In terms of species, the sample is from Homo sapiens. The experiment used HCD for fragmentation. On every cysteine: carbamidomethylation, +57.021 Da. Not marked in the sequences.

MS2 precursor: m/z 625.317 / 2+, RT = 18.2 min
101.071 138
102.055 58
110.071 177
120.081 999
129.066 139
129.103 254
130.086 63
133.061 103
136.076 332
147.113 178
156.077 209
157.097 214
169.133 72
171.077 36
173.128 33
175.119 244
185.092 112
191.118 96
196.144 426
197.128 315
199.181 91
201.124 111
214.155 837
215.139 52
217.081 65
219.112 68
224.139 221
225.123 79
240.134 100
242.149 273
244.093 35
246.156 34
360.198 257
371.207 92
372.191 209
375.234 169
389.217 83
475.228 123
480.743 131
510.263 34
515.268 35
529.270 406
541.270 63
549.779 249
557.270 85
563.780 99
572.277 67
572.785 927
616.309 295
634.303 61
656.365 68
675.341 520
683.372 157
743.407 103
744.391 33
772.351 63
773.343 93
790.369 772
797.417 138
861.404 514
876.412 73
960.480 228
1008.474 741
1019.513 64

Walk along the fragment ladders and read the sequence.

Precursor at m/z 625.317 and 2+, hence neutral mass 1248.619 Da.

For the y series, read from the C-terminus and start from water plus a proton (19.018):
y1 175.119: +156.101 = R
y2 246.156: +71.037 = A
y3 360.198: +114.042 = N
y4 475.228: +115.030 = D
y6 675.341: +200.113 = perhaps L/I + S, or T + V (order unknown)
y7 790.369: +115.028 = a mass that would fit D
y8 861.404: +71.035 = A
y9 1008.474: +147.070 = F
Taking the last y ion from MH+ leaves 241.15 = perhaps L/I + Q (order unknown)

Beginning at a proton (1.007), read the b ions from the N-terminus:
b2 242.149: +241.142 = perhaps L/I + Q (order unknown)
b3 389.217: +147.068 = F

So far the sequence reads {241.142}FA{115.028}{200.113}DNAR, with masses in place of the unread parts.

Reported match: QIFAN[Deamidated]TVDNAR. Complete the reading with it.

241.142 Da is QI, whose residues add up to 241.143.
115.028 Da is N[Deamidated], whose residues add up to 115.027.
200.113 Da is TV, whose residues add up to 200.116.
Peptide mass: 1248.610 Da (calculated).

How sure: probable, 90%
Fragment assignments:
* 175.119 = y1
* 246.156 = y2
* 360.198 = y3
* 475.228 = y4
* 675.341 = y6
* 790.369 = y7
* 861.404 = y8
* 1008.474 = y9
* 242.149 = b2
* 389.217 = b3
* 772.351 = y7-H2O
* 773.343 = y7-NH3
* 224.139 = b2-H2O
* 225.123 = b2-NH3
* 371.207 = b3-H2O
* 372.191 = b3-NH3
* 557.270 = b5-H2O
* 101.071 = a1
* 214.155 = a2
* 616.309 = parent-H2O^2
* 173.128 = internal TV-CO
* 191.118 = internal FA-CO
* 201.124 = internal TV
* 217.081 = internal N[Deamidated]T
* 219.112 = internal FA
* 120.081 = Imm-F